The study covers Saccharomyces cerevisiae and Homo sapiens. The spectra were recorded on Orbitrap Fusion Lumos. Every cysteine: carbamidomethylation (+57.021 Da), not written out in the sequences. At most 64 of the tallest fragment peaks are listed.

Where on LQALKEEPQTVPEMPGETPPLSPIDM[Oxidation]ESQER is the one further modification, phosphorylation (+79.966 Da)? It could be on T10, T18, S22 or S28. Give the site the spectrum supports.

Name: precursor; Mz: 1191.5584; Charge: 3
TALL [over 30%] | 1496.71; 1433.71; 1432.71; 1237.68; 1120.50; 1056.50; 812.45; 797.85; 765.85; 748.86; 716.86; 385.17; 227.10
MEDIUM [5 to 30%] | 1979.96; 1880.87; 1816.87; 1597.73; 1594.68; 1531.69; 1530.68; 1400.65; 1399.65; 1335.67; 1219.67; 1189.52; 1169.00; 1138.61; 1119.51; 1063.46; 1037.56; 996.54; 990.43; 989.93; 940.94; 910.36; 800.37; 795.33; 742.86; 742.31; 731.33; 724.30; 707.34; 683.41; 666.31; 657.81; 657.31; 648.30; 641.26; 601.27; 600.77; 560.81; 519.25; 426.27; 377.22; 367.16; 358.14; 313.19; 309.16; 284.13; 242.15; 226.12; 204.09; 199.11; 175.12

The site is S22: LQALKEEPQTVPEMPGETPPLS[Phospho]PIDM[Oxidation]ESQER. Evidence: y13^2+ at 797.85 and y13 at 1594.68. Fits S22. Does not fit T18. The ions y6 at 795.33, y7 at 910.36 and y9 at 1120.50 fit S22 and not S28. Ion evidence (y13^2+ at 797.85, b11 at 1237.68 and y13 at 1594.68) fits S22, not T10.

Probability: 0.99
Fragment annotation:
ion	m/z
y13^2+	797.85
b11	1237.68
y9	1120.50
y13-H3PO4^2+	748.86
y13-H3PO4	1496.71
y9-CH4SO	1056.50
int. EP	227.10
y13-CH4SO^2+	765.85
b7	812.45
int. PGET	385.17
y6	795.33
b3	313.19
b11-H2O	1219.67
int. PEM	358.14
b2	242.15
y6-CH4SO	731.33
y7	910.36
y4	519.25
y13	1594.68
y17-H3PO4^2+	940.94
y12-H3PO4 iso1	1400.65
y17^2+ iso1	990.43
int. PGE	284.13
b10-H2O^2+	560.81
y12-H3PO4	1399.65
y1	175.12
y17-H3PO4	1880.87
y5	648.30
b6	683.41
int. TP	199.11
y17^2+	989.93
y10-H3PO4	1189.52
b4	426.27
y13-CH4SO iso1	1531.69
b9	1037.56
int. PEMPGE	641.26
y20-H3PO4^2+	1119.51
int. PQ	226.12
y13-CH4SO	1530.68
b10	1138.61